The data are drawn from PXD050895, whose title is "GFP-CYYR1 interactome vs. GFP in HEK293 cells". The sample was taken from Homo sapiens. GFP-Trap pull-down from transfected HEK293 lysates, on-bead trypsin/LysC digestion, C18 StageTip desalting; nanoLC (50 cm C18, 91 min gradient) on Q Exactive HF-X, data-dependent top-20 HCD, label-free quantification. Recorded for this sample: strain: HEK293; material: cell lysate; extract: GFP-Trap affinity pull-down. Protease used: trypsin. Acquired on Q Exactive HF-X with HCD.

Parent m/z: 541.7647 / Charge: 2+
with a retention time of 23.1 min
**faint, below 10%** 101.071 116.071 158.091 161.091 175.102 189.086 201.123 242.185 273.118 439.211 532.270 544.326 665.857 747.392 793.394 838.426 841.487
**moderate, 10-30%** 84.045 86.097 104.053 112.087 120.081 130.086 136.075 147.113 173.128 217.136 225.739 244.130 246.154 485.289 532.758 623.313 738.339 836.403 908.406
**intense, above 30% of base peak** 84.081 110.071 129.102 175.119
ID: STRDFSVDR (confident, 99%)
Elemental formula: C44H71N15O17 | Calculated monoisotopic mass: 1081.5152 Da | Backbone bonds with an ion: 4 of 8 | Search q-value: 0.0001 | From protein: Retrotransposon-derived protein PEG10 (PEG10, Q86TG7) | Residues: 107-115 | Protein's organism: Homo sapiens | Measured neutral mass: 1081.515 Da | Order taken from the database: S1-T2, F5-D8
Annotated peaks: y1 (175.119), Imm-F (120.081), b8 (908.406), prec-H2O^2 (532.758), y5 (623.313), Imm-R-NH3 (112.087), y6 (738.339), a2 (161.091), b2 (189.086), y2-NH3 (273.118), y1-NH3 (158.091), y7-NH3^2 (439.211)